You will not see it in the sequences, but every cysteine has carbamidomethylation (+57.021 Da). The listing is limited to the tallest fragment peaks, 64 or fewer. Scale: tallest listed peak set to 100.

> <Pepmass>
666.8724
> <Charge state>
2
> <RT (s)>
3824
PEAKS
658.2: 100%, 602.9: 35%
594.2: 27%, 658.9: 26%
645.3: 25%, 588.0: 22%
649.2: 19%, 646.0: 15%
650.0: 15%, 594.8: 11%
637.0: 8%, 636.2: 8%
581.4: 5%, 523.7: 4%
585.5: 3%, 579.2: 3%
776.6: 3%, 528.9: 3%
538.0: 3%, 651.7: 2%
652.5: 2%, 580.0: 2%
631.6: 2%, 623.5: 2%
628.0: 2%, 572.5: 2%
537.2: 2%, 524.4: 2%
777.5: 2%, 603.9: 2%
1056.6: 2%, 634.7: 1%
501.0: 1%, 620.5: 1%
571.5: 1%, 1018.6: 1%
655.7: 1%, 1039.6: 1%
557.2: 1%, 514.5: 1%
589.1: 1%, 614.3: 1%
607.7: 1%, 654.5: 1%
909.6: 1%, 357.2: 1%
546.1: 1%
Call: [Carbamyl]-DRIERAAAFIK
Reliability: 0.80
Precursor neutral mass: 1331.730 Da
Marked peaks: p-H2O 2+ (658.2) | b_10 2+ (594.2) | y_10 2+ (588.0) | y_7 (776.6) | y_7 isotope (777.5)

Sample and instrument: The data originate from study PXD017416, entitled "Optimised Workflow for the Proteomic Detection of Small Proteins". The sample was obtained from Bacillus subtilis subsp. subtilis str. 168. The sample: strain: 168 trp+; material: cells; extract: Lys-C digest; method: LTQ Orbitrap Elite, CID. Fragmentation | CID. Fragments were measured at unit resolution, so match them within 0.5 m/z.